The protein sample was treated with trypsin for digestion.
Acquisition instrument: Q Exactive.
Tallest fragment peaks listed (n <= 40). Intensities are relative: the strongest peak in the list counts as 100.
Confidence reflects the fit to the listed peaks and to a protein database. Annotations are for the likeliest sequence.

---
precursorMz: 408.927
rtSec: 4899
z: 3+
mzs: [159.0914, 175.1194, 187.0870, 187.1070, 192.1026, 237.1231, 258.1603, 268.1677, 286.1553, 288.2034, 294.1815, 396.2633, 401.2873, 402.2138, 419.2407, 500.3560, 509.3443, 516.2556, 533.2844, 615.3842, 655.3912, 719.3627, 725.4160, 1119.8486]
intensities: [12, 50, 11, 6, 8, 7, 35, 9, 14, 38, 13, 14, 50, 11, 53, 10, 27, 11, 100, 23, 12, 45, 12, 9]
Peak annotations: 175.1194 is y1+ +R | 288.2034 is y2+ +L | 401.2873 is y3+ +I | 500.3560 is y4+ +V | 615.3842 is y5+ +D | 396.2633 is b4+ | 509.3443 is b5+ +I | 725.4160 is b7+ +TD | 268.1677 is internal PLG
Call: KPLGITDVILR
Confidence in the match: 99%
Elemental formula: C56H101N15O15 | Calculated monoisotopic mass: 1223.7602 Da | Matched intensity: 40% | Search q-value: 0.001